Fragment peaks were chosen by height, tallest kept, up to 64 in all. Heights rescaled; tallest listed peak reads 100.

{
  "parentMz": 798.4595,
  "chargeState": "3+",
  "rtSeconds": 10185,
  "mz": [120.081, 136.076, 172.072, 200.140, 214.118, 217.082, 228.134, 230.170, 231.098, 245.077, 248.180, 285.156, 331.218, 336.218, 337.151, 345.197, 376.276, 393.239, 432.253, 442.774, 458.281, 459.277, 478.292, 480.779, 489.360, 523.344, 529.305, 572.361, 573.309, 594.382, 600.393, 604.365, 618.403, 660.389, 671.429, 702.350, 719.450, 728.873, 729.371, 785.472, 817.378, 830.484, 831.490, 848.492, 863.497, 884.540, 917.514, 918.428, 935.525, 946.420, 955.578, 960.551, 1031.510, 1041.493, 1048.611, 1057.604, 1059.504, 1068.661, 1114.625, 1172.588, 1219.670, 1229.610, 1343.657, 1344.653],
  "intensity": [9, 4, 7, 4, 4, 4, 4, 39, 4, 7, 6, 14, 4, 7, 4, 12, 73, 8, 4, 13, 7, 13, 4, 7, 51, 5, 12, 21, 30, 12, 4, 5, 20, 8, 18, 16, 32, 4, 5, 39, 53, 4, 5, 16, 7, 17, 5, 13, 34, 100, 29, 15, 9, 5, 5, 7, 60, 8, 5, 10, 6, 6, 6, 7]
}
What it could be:
1. (tmt)-TQLVNVAIFGPPWM(ox)AFK(tmt) (confidence 0.90)
PTMs: a TMT 6/10/11-plex tag on the N-terminus, oxidation on M14 and a TMT 6/10/11-plex tag on K17
Formula: C109[13C]8H179N23[15N]2O26S
Matched intensity: 34%
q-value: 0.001
From protein: Cell surface glycoprotein MUC18 (MCAM, P43121)
Residues: 420-436
Protein's organism: Homo sapiens
Peak assignments: [(120.081, "imm(F)"), (230.170, "cleaved tag"), (285.156, "internal NVA"), (331.218, "b1+"), (376.276, "y1+"), (459.277, "b2+"), (523.344, "y2+"), (572.361, "b3+"), (594.382, "y3+"), (671.429, "b4+"), (785.472, "b5+"), (863.497, "y5-CH4SO+"), (884.540, "b6+"), (955.578, "b7+"), (960.551, "y6-CH4SO+"), (1057.604, "y7-CH4SO+"), (1068.661, "b8+"), (1114.625, "y8-CH4SO+")]

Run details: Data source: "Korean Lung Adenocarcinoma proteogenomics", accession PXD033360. Origin (species): Homo sapiens. The protein sample was treated with trypsin for digestion. These are HCD spectra acquired on Q Exactive.